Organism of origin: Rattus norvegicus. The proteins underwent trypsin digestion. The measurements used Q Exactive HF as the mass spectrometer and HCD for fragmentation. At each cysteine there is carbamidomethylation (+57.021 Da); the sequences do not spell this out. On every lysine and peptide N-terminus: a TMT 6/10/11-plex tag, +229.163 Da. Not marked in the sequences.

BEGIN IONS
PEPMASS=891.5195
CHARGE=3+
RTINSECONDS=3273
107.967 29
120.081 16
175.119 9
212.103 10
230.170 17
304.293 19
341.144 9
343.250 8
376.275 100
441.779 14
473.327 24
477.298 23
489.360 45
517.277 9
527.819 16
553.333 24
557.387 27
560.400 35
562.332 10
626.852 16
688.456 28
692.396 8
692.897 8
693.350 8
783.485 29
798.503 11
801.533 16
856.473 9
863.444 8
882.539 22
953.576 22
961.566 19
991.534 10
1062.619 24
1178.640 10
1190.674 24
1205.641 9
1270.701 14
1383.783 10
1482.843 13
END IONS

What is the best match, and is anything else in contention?
ITIPEVATSELVQTCLQAIK
Confidence in the match: 0.99

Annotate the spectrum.
intact tag = 230.170 | b1 = 343.250 | y1 = 376.275 | y2 = 489.360 | b3 = 557.387 | y3 = 560.400 | y4 = 688.456 | b5 = 783.485 | y5 = 801.533 | b6 = 882.539 | b7 = 953.576 | y6 = 961.566 | y7 = 1062.619 | y8 = 1190.674 | b10 = 1270.701 | b11 = 1383.783 | b12 = 1482.843

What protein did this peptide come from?
Anaphase-promoting complex subunit 1 (Anapc1, A6HQ36), residues 607 to 626.

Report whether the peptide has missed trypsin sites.
Count: 0.

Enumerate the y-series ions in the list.
y1, y2, y3, y4, y5, y6, y7 and y8.

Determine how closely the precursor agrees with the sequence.
Compared with the calculated m/z (891.5151), the error amounts to +4.9 ppm.